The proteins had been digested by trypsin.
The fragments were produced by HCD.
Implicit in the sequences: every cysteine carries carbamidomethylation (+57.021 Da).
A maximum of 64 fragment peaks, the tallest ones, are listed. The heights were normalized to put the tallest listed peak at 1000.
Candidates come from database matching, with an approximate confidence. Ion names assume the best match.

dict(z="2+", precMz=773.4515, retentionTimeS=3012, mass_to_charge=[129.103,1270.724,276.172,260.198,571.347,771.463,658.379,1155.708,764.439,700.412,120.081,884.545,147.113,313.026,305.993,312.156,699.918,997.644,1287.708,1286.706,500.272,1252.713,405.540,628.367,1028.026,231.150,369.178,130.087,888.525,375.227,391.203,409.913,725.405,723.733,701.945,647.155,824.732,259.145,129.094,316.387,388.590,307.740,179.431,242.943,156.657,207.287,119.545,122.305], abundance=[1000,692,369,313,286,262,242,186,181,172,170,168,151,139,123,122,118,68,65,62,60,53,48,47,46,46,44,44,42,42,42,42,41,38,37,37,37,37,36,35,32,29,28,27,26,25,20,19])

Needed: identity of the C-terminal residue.
K (lysine).

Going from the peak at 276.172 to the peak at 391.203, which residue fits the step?
Gap: 115.031 | Match: asparagine (N) with deamidation | Residue mass: 115.027

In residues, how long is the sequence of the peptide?
Peptide length = 14 residues.

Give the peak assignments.
120.081 is imm. F; 129.103 is y(1)-H2O; 130.087 is y(1)-NH3; 147.113 is y(1); 259.145 is b(2)-NH3; 260.198 is y(2); 276.172 is b(2); 312.156 is int. PVD; 375.227 is y(3); 391.203 is b(3); 571.347 is y(5); 658.379 is y(6); 699.918 is y(13)^2; 764.439 is parent-H2O^2; 771.463 is y(7); 884.545 is y(8); 888.525 is b(8); 997.644 is y(9); 1155.708 is y(11); 1252.713 is y(12)-H2O; 1270.724 is y(12); 1286.706 is b(12); 1287.708 is b(12)+i

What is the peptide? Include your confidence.
FKN(+0.98)GTLILSPVDIK [99%]

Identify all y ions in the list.
y1, y2, y3, y5, y6, y7, y8, y9, y11, y12 and y13.

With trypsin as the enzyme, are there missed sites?
1 found, after K2.

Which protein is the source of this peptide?
40S small subunit processome assembly factor 1 (FSAF1, Q8NDD1), residues 271 to 284.